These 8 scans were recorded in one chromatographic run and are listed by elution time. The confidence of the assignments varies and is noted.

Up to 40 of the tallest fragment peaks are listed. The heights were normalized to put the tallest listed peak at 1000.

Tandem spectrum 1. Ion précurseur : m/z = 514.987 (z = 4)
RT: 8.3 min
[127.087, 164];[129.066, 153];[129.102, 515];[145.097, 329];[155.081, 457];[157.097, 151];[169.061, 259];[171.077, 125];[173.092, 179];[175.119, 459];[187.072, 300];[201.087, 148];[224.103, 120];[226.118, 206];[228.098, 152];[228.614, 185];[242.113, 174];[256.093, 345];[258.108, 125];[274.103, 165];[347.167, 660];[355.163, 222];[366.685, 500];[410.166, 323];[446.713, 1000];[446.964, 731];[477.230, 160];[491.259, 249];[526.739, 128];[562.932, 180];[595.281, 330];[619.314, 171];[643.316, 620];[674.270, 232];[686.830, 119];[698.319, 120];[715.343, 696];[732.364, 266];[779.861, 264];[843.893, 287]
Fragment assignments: none
Proposed sequence: no confident match

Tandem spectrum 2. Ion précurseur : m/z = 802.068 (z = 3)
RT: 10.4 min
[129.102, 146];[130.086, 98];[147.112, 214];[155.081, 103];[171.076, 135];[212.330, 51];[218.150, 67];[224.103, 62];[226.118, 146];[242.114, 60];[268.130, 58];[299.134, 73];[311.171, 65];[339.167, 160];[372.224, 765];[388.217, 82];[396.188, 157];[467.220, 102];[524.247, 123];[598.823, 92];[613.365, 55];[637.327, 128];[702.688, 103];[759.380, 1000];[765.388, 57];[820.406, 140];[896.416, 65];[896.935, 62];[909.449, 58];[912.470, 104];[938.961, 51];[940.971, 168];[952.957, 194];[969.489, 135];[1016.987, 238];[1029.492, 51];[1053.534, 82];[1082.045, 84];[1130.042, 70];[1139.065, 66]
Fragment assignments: 129.102 y1-H2O, 130.086 y1-NH3, 147.112 y1, 155.081 int(GP), 171.076 int(P(ox)G), 218.150 y2, 224.103 b3-H2O, 226.118 int(GPA), 242.114 b3, 268.130 int(P(ox)GP), 299.134 b4, 339.167 int(AP(ox)GP), 372.224 y4, 396.188 b5, 467.220 b6, 524.247 b7, 598.823 y13(2+), 613.365 y7, 759.380 y25(3+), 765.388 b9, 820.406 y18(2+), 896.416 b20(2+), 909.449 b11, 912.470 y10, 940.971 y20(2+), 969.489 y21(2+), 1016.987 b23(2+), 1053.534 y23(2+), 1082.045 y24(2+), 1130.042 y25-NH3(2+)
Proposed sequence: GAP(ox)GPAGP(ox)KGSP(ox)GEAGRP(ox)GEAGLPGAK
How sure: 70%
Not ruled out: none of these, 30%

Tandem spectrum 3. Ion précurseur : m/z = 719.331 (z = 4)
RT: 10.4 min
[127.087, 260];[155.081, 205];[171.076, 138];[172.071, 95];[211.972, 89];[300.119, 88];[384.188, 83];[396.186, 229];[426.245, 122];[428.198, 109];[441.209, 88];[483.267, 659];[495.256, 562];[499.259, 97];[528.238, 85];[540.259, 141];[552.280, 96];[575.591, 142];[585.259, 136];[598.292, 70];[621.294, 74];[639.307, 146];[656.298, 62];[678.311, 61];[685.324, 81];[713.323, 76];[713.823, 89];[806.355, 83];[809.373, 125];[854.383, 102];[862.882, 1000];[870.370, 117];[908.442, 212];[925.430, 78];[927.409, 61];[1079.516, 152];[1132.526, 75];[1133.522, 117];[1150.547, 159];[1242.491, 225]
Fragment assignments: 127.087 a2, 155.081 b2, 171.076 int(P(ox)G), 172.071 int(NG), 300.119 int(P(ox)GE), 384.188 int(P(ox)GVN), 396.186 b5, 426.245 y4, 428.198 y9(2+), 441.209 int(P(ox)GVNG), 483.267 y5, 495.256 b6, 552.280 b7, 575.591 y18(3+), 598.292 y6, 621.294 b8-H2O, 639.307 b8, 656.298 y21(3+), 685.324 y7, 713.323 y15(2+), 713.823 y15(2+)+i, 806.355 y17(2+), 809.373 b10, 854.383 y18-NH3(2+), 862.882 y18(2+), 908.442 b11, 1079.516 b13, 1132.526 b14-H2O, 1133.522 b14-NH3, 1150.547 b14
Proposed sequence: GPP(ox)GAVGSP(ox)GVNGAP(ox)GEAGRDGNP(ox)GSDGPPGR
How sure: 65%
Not ruled out: none of these, 35%

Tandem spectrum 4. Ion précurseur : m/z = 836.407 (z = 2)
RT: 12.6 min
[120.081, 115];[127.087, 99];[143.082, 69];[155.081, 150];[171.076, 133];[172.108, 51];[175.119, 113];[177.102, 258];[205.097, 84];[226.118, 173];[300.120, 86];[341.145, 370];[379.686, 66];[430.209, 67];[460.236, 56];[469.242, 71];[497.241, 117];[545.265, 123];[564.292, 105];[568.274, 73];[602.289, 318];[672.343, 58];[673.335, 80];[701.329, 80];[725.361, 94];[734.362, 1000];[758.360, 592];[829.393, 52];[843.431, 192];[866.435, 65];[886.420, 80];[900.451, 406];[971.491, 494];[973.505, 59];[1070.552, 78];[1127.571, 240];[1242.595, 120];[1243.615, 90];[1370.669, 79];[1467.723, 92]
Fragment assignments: 120.081 imm. F, 127.087 int(PG-CO), 143.082 int(GP(ox)-CO), 155.081 int(PG), 171.076 int(GP(ox)), 175.119 y1, 177.102 a2, 205.097 b2, 226.118 int(PGA), 341.145 int(PGAD), 430.209 b5, 497.241 int(PGADGV), 545.265 y5, 602.289 y6, 673.335 a8, 701.329 b8, 725.361 y16-H2O(2+), 734.362 y16(2+), 829.393 b10, 843.431 y8, 900.451 y9, 971.491 y10, 1242.595 y13, 1243.615 y13+i, 1370.669 y15, 1467.723 y16
Proposed sequence: GFPGADGVAGP(ox)KGPSGER
How sure: 75%
Not ruled out: none of these, 25%

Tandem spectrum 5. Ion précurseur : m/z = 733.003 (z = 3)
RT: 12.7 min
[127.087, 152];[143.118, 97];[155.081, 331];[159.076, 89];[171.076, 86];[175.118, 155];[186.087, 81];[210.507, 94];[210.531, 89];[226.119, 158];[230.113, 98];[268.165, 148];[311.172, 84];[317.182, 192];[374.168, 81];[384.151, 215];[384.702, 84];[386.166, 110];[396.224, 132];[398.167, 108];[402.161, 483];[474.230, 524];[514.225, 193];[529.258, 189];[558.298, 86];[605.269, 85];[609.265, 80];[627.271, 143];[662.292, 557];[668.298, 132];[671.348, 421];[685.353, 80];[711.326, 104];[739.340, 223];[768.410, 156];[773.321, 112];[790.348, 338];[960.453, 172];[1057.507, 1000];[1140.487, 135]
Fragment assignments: 127.087 int(PG-CO), 155.081 int(PG), 159.076 int(TG), 171.076 int(P(ox)G), 175.118 y1, 186.087 int(QG), 226.119 int(GAP), 230.113 int(TGA), 268.165 int(PGL), 374.168 a5, 384.151 b5-H2O, 386.166 int(P(ox)GSQ), 396.224 int(PGLQ), 402.161 b5, 474.230 y4, 514.225 int(P(ox)GSQGA), 529.258 y10(2+), 605.269 y5, 609.265 b8-H2O, 627.271 b8, 662.292 y6, 773.321 y7-NH3, 790.348 y7, 960.453 y9, 1057.507 y10, 1140.487 b14
Proposed sequence: GDTGAPGAP(ox)GSQGAPGLQGMP(ox)GER
How sure: 35%
Not ruled out: none of these, 65%

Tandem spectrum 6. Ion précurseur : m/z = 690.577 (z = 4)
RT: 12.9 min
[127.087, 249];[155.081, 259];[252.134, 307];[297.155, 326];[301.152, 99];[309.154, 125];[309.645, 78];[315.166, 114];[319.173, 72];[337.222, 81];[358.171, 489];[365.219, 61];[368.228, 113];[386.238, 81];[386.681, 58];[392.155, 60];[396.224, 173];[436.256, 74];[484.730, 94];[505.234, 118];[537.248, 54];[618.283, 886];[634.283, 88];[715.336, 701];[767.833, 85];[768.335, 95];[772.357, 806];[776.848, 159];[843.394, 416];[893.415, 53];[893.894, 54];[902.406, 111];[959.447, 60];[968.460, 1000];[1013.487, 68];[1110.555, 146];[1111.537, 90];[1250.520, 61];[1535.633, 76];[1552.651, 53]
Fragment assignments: 127.087 int(GP-CO), 155.081 int(GP), 252.134 int(GPP), 309.154 int(GPPG), 309.645 y6(2+), 319.173 y3, 358.171 y7(2+), 365.219 int(PPGL), 386.681 y8(2+), 396.224 int(PGLAG), 436.256 int(PPGLA), 505.234 y5, 537.248 int(PMGPPG), 618.283 y6, 634.283 b14(2+), 715.336 y7, 767.833 b17-H2O(2+), 768.335 b17-NH3(2+), 772.357 y8, 776.848 b17(2+), 843.394 y9, 893.894 b20-NH3(2+), 902.406 b20(2+), 1013.487 y11, 1110.555 y12, 1250.520 b14-NH3, 1535.633 b17-NH3
Proposed sequence: QGPSGSSGERGPP(ox)GPMGPPGLAGPP(ox)GESGR
How sure: 35%
Not ruled out: none of these, 65%

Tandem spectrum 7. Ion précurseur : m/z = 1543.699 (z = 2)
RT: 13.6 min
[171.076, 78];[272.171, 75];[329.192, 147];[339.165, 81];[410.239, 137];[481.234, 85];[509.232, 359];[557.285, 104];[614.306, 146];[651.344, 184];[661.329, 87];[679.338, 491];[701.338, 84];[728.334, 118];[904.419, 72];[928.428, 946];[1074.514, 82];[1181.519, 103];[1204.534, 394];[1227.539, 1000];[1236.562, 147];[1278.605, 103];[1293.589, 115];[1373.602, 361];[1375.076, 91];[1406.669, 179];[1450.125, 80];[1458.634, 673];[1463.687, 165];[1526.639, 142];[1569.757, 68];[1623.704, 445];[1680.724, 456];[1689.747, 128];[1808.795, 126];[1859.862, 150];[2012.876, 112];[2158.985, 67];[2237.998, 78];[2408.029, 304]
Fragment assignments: 171.076 int(P(ox)G), 272.171 y2, 329.192 y3, 339.165 int(PP(ox)GA), 509.232 int(P(ox)GPP(ox)GA), 557.285 y5, 614.306 y6, 651.344 a8, 661.329 b8-H2O, 679.338 b8, 701.338 y7, 928.428 y10, 1074.514 b12, 1204.534 y25(2+), 1227.539 y13, 1278.605 b14, 1373.602 y29(2+), 1406.669 b15, 1450.125 y31-NH3(2+), 1458.634 y31(2+), 1463.687 b16, 1526.639 y16, 1623.704 y17, 1680.724 y18, 1808.795 y19, 1859.862 b20, 2012.876 y21, 2158.985 b23, 2237.998 y23, 2408.029 y25
Proposed sequence: GLP(ox)GPP(ox)GAP(ox)GPQGFQGPP(ox)GEP(ox)GEP(ox)GGSGPMGPR
How sure: 65%
Not ruled out: none of these, 35%

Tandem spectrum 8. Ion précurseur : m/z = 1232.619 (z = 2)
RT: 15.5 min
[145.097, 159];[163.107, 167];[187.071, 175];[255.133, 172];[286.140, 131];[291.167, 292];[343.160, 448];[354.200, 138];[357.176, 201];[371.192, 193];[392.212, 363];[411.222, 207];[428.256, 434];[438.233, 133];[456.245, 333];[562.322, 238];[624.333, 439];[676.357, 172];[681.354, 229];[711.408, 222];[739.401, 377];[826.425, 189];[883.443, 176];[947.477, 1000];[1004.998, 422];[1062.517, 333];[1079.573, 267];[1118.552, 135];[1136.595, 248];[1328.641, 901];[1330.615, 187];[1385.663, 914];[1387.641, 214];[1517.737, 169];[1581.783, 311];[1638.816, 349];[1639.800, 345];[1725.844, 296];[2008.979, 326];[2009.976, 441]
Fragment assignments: none
Proposed sequence: none found

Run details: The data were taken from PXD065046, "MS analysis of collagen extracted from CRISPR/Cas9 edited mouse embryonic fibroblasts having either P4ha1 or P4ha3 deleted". Species: Mus musculus. Recorded for this sample: material: purified collagen from cell culture medium. Proteolysis was carried out with trypsin. Data were collected with HCD fragmentation on Q Exactive HF.